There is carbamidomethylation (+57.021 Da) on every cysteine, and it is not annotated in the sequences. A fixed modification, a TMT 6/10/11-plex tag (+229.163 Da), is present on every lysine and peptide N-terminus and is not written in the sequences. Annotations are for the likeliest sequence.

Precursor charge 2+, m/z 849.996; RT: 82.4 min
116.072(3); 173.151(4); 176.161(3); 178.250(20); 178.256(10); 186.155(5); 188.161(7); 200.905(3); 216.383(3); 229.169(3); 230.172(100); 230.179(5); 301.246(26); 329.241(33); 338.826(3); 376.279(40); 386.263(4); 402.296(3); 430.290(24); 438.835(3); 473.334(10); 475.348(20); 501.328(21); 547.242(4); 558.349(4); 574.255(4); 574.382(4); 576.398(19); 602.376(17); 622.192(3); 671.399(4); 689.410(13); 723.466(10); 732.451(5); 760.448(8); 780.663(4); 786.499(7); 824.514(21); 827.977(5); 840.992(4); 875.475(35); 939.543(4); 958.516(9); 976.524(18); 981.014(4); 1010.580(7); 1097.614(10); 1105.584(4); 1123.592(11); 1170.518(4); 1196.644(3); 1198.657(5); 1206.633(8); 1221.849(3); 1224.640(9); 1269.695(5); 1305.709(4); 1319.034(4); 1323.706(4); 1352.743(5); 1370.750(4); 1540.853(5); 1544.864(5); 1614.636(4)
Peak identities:
376.279 y1
475.348 y2
576.398 y3
723.466 y4
824.514 y5
939.543 y6
1010.580 y7
1097.614 y8
1198.657 y9
1269.695 y10
1370.750 y11
329.241 b1
430.290 b2
501.328 b3
602.376 b4
689.410 b5
760.448 b6
875.475 b7
976.524 b8
1123.592 b9
1224.640 b10
1323.706 b11
1352.743 y11-H2O
671.399 b5-H2O
958.516 b8-H2O
1105.584 b9-H2O
1206.633 b10-H2O
1305.709 b11-H2O
301.246 a1
402.296 a2
473.334 a3
574.382 a4
732.451 a6
1196.644 a10
840.992 precursor-H2O²⁺
230.172 intact tag
Best hit: VTATSADTFTVK - 99%
Modified residues: only the fixed ones | Calculated monoisotopic mass: 1697.9605 Da | Explained intensity: 79% | Protein: Putative cell wall binding repeat 2-containing protein (Dhaf_4483, B8FWI6) | Protein positions: 315-326 | Organism: Desulfitobacterium hafniense

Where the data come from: The material is from Desulfitobacterium hafniense DCB-2. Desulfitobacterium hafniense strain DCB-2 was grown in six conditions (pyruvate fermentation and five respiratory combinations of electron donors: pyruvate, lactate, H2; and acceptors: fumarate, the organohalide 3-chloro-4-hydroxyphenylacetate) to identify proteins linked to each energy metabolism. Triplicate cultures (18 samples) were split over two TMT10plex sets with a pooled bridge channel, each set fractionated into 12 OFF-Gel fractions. Digestion enzyme: trypsin. Tandem mass spectra were obtained on Orbitrap Fusion Lumos by means of HCD fragmentation.